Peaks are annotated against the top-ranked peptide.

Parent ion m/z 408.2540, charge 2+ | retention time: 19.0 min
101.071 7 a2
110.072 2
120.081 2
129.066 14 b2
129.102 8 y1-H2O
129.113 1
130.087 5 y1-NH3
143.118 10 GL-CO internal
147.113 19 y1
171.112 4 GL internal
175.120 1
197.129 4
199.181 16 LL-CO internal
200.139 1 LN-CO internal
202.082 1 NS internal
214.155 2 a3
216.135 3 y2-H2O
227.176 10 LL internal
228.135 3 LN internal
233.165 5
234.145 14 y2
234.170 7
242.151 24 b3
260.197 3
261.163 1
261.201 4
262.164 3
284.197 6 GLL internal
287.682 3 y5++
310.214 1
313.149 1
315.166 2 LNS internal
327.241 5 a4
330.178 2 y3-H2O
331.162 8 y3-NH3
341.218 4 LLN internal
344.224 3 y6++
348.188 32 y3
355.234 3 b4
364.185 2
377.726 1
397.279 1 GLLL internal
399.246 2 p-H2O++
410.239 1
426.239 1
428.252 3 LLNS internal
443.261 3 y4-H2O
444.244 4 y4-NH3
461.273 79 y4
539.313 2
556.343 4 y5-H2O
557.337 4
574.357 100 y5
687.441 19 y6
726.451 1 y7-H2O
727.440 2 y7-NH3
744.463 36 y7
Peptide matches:
* AGLLLNSK (0.50)
* AGILLNSK (0.50)
Observed mass: 814.493 Da

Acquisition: Species in the dataset: Nitratidesulfovibrio vulgaris str. Hildenborough and Methanococcus maripaludis S2. Recorded for this sample: treatment: monoculture; material: whole cells; medium: CCMA medium, anaerobic, 37 °C; time: stationary phase. The peptides result from digestion with trypsin. Fragment spectra were generated by HCD and measured on Orbitrap Exploris 480.